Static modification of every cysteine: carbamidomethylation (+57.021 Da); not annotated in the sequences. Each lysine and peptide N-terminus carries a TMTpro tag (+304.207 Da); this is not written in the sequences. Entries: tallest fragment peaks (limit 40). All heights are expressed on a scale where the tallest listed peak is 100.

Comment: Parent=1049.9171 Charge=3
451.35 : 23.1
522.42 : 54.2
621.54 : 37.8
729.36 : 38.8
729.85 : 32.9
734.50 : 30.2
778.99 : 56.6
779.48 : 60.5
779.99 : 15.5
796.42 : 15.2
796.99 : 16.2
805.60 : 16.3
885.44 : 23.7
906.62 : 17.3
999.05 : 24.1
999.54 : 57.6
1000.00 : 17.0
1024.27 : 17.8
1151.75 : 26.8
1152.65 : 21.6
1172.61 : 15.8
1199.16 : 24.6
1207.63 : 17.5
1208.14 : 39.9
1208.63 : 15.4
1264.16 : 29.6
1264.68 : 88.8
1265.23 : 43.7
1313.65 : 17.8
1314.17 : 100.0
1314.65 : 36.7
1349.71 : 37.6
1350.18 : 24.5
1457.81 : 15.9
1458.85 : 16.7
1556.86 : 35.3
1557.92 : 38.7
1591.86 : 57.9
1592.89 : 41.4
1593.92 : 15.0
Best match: RVEPALTEGAEVPDLDGSTTALVAK, 0.90
PTMs: only the fixed ones | Calculated monoisotopic mass: 3146.7320 Da | Mass error: -0.8 ppm | Matched intensity: 59% | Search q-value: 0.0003 | Protein match: Glucose-6-phosphate isomerase (pgi, A0A291Q622) | Taxon: Streptomyces formicae | Measured neutral mass: 3146.729 Da
Assignments: y1 (451.35), y2 (522.42), y3 (621.54), y4 (734.50), y5 (805.60), y6 (906.62), y9 (1151.75), y13 (1591.86), y13^2 (796.42), b11 (1457.81), b11^2 (729.36), b12 (1556.86), b12^2 (778.99), b14^2 (885.44), b16^2 (999.05), b21^2 (1207.63), b22^2 (1264.16), b23^2 (1314.17), b24^2 (1349.71), y9 isotope (1152.65), b11 isotope (1458.85), b12 isotope (1557.92), y13 isotope (1592.89)

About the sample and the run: Material from Streptomyces formicae was analysed. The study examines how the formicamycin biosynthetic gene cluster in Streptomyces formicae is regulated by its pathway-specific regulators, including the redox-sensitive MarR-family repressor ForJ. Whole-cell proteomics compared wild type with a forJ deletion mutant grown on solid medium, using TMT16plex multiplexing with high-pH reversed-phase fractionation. The sample: material: whole-cell biomass; medium: SFM agar; time: 5 days growth. Protease used: trypsin. MS/MS on Orbitrap Eclipse, fragmentation by CID. Fragment tolerance: 0.5 m/z.